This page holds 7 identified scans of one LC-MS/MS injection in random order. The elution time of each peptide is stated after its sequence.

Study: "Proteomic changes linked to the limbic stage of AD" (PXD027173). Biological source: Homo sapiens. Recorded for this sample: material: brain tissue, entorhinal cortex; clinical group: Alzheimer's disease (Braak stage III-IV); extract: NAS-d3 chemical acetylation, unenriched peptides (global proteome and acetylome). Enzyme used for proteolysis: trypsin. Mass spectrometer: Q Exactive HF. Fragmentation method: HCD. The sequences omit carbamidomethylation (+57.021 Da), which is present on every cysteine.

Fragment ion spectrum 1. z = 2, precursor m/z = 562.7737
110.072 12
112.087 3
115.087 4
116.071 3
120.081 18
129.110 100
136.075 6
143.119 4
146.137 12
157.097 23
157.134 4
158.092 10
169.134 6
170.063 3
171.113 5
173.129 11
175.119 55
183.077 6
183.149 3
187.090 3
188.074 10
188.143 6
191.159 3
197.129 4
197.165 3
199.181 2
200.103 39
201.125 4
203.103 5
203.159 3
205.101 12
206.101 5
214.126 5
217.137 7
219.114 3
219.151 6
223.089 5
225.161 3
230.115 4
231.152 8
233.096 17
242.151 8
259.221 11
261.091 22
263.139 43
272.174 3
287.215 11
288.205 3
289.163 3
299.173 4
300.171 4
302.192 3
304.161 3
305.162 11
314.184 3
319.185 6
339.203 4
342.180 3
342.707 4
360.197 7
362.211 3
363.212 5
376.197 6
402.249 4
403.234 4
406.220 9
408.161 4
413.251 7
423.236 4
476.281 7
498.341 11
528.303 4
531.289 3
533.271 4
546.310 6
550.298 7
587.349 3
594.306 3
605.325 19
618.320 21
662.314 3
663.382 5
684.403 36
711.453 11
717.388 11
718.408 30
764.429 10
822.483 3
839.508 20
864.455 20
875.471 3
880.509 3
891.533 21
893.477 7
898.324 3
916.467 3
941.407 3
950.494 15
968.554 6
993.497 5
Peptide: MEFVSEVQR
Estimated confidence: secure
Competing matches: n/a
Ion assignments: 112.087 is immonium R-NH3, 120.081 is immonium F, 158.092 is y1-NH3, 175.119 is y1, 233.096 is a2, 261.091 is b2, 402.249 is y3, 408.161 is b3, 531.289 is y4, 618.320 is y5, 717.388 is y6, 864.455 is y7, 993.497 is y8
Recorded at 74.1 min

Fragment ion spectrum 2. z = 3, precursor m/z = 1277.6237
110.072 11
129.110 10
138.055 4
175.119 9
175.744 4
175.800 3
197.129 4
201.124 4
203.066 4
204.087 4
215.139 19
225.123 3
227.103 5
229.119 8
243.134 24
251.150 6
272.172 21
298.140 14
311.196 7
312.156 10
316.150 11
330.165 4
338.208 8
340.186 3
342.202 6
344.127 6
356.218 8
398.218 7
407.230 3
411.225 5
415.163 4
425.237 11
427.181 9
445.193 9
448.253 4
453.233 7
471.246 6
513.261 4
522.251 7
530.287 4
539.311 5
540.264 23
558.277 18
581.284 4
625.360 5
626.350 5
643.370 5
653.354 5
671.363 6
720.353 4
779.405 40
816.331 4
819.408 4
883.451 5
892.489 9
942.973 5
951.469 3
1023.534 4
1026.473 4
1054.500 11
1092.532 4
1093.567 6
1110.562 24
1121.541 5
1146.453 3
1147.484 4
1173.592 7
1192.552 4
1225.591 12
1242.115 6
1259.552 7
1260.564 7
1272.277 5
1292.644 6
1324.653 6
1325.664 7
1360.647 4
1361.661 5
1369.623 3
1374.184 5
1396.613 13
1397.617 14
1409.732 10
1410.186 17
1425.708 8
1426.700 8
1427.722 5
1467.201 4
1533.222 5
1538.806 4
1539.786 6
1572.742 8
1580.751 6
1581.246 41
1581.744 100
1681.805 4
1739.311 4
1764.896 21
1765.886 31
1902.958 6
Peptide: ELLDSLPMDAYTHGCILHPELTVDSMIPAYATTR
Estimated confidence: secure
Competing matches: n/a
Ion assignments: 110.072 is immonium H, 175.119 is y1, 215.139 is a2, 225.123 is b2-H2O, 243.134 is b2, 298.140 is internal-LDS-H2O, 316.150 is internal-LDS, 338.208 is b3-H2O, 340.186 is internal-PEL, 342.202 is internal-LLD, 344.127 is internal-PMD, 356.218 is b3, 415.163 is internal-PMDA, 448.253 is y4, 453.233 is b4-H2O, 471.246 is b4, 540.264 is b5-H2O, 558.277 is b5, 643.370 is a6, 653.354 is b6-H2O, 671.363 is b6, 779.405 is y7, 892.489 is y8, 951.469 is y17²⁺, 1023.534 is y9, 1110.562 is y10, 1225.591 is y11, 1324.653 is y12, 1325.664 is y12+i, 1425.708 is y13, 1426.700 is y13+i, 1580.751 is y28²⁺, 1764.896 is y16, 1765.886 is y16+i
Recorded at 133.3 min

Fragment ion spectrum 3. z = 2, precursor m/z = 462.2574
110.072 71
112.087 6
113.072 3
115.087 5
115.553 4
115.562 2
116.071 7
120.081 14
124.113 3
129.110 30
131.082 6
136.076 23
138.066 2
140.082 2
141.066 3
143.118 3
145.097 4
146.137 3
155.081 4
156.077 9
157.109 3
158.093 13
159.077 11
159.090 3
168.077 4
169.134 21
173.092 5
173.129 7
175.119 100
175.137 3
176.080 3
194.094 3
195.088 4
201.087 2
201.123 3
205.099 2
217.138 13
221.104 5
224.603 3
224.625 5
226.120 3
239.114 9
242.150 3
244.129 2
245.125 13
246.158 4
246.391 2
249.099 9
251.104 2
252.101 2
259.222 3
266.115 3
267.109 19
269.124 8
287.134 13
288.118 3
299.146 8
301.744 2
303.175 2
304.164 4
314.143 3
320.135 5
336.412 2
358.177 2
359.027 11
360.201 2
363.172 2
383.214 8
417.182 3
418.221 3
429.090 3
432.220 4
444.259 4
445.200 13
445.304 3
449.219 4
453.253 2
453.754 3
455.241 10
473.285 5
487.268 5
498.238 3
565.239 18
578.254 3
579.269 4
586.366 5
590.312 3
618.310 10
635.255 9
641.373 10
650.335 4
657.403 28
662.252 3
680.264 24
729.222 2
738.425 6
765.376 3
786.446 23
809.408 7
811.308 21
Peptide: HEALLQGR
Estimated confidence: secure
Competing matches: n/a
Ion assignments: 110.072 is immonium H, 112.087 is immonium R-NH3, 157.109 is y1-H2O, 158.093 is y1-NH3, 175.119 is y1, 226.120 is b4²⁺, 239.114 is a2, 249.099 is b2-H2O, 267.109 is b2, 320.135 is b3-H2O, 360.201 is y3, 453.253 is p-H2O²⁺, 473.285 is y4, 586.366 is y5, 657.403 is y6, 786.446 is y7
Recorded at 27.8 min

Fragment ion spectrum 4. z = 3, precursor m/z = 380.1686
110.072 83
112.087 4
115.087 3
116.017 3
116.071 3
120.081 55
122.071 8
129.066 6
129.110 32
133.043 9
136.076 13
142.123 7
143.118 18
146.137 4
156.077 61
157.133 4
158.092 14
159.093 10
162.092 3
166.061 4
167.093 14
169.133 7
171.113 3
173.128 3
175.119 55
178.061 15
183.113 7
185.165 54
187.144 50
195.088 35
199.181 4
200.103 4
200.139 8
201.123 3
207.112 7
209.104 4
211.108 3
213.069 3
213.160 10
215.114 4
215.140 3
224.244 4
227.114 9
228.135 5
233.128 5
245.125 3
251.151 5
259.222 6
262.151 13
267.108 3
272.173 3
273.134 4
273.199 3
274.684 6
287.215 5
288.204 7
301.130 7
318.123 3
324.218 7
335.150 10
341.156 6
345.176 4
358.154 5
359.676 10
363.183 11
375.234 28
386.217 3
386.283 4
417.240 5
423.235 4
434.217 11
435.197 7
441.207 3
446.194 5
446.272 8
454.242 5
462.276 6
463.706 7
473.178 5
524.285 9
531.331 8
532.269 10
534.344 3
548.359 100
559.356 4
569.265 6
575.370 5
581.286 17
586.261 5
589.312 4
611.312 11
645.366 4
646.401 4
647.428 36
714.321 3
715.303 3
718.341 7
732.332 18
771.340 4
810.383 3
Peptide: CPYHFVCR
Estimated confidence: secure
Competing matches: n/a
Ion assignments: 110.072 is immonium H, 112.087 is immonium R-NH3, 120.081 is immonium F, 133.043 is a1, 136.076 is immonium Y, 158.092 is y1-NH3, 175.119 is y1, 318.123 is y2-NH3, 335.150 is y2, 359.676 is y5²⁺, 434.217 is y3, 441.207 is y6²⁺, 581.286 is y4, 718.341 is y5
Likely co-fragmented peptide: AGALASLR, 2+, precursor 379.73. Ions: 129.066 is b2, 200.103 is b3, 288.204 is y2, 375.234 is y3, 446.272 is y4, 559.356 is y5
Recorded at 45.6 min

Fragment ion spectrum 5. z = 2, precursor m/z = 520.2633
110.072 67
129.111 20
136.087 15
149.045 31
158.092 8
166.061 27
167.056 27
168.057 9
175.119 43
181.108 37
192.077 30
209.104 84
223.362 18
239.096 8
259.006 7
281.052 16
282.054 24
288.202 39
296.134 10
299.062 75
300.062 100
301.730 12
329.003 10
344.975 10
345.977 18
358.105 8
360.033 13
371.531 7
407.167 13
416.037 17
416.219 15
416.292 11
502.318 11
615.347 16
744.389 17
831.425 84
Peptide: AHSETPEIR
Estimated confidence: secure
Competing matches: n/a
Ion assignments: 110.072 is immonium H, 158.092 is y1-NH3, 175.119 is y1, 181.108 is a2, 209.104 is b2, 288.202 is y2, 296.134 is b3, 407.167 is b4-H2O, 416.219 is y7²⁺, 615.347 is y5, 744.389 is y6, 831.425 is y7
Recorded at 23.2 min

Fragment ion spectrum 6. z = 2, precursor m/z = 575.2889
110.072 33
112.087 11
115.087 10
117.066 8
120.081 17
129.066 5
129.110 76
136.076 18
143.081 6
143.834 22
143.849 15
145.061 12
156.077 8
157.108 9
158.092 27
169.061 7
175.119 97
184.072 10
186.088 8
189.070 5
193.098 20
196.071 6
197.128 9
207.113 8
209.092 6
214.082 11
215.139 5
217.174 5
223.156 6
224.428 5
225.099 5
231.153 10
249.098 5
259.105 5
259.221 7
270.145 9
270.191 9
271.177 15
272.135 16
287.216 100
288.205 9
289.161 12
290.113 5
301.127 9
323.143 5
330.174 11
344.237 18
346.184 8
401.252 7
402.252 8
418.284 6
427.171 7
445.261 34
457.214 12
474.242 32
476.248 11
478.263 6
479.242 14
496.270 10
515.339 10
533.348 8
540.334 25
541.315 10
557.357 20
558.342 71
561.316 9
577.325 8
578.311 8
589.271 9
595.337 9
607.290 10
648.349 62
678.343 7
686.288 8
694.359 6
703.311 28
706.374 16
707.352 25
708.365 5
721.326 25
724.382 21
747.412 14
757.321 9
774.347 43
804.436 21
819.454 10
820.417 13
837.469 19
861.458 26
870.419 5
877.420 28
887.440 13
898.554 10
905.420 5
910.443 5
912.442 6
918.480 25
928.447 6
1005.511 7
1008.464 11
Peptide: GSSGGGVSCIIR
Estimated confidence: secure
Competing matches: n/a
Ion assignments: 112.087 is immonium R-NH3, 117.066 is a2, 145.061 is b2, 157.108 is y1-H2O, 158.092 is y1-NH3, 175.119 is y1, 214.082 is b3-H2O, 259.105 is internal-SGGG, 270.191 is y2-H2O, 271.177 is y2-NH3, 288.205 is y2, 561.316 is y4, 648.349 is y5, 747.412 is y6, 804.436 is y7, 861.458 is y8, 918.480 is y9, 1005.511 is y10
Recorded at 55.3 min

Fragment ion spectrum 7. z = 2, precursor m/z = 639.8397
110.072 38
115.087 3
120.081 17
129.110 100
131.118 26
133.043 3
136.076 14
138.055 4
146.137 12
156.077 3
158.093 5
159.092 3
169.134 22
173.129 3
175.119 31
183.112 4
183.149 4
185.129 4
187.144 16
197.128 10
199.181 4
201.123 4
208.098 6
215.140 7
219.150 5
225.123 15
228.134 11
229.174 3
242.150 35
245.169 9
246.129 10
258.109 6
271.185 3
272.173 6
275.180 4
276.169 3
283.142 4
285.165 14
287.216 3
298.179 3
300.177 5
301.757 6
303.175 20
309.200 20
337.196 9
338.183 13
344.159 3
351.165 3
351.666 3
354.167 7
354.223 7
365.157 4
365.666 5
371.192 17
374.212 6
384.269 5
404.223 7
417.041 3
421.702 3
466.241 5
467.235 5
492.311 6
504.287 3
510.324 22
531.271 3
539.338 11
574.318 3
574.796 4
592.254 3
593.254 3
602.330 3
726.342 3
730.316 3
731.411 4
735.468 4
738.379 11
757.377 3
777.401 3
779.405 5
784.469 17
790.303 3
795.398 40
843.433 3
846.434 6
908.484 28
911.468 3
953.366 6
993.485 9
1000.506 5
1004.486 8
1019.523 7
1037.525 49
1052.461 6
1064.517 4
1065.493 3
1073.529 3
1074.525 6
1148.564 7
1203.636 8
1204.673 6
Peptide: LQELGGTLEYR
Estimated confidence: secure
Competing matches: n/a
Ion assignments: 136.076 is immonium Y, 158.093 is y1-NH3, 175.119 is y1, 225.123 is b2-NH3, 228.134 is internal-LGG, 242.150 is b2, 338.183 is y2, 354.167 is b3-NH3, 371.192 is b3, 738.379 is y6, 795.398 is y7, 908.484 is y8, 1019.523 is y9-H2O, 1037.525 is y9, 1148.564 is y10-NH3
Recorded at 83.2 min